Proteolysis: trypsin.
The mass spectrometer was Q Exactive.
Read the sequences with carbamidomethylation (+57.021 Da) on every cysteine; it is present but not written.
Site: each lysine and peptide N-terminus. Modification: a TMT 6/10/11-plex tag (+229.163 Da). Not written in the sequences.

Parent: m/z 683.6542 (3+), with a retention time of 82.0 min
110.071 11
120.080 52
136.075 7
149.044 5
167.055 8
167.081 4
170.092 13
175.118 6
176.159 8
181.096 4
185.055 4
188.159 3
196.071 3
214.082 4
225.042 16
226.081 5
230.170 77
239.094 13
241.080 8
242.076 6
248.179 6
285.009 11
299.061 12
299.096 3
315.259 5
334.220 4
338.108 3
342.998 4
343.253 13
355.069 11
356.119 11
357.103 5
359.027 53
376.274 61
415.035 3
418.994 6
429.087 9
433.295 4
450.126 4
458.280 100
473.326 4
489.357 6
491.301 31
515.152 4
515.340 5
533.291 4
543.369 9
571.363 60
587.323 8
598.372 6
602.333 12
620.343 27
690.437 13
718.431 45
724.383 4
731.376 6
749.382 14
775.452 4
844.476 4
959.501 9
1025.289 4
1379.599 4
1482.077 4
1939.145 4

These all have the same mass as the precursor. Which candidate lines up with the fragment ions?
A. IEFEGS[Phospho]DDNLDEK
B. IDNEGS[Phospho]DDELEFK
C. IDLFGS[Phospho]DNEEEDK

Candidate C.

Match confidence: near certain, 99%
Fragment ions: 376.274 y1; 491.301 y2; 620.343 y3; 749.382 y4; 343.253 b1; 458.280 b2; 571.363 b3; 718.431 b4; 775.452 b5; 602.333 y3-H2O; 731.376 y4-H2O; 844.476 b6-H3PO4; 959.501 b7-H3PO4; 315.259 a1; 543.369 a3; 690.437 a4; 120.080 imm. F; 230.170 cleaved tag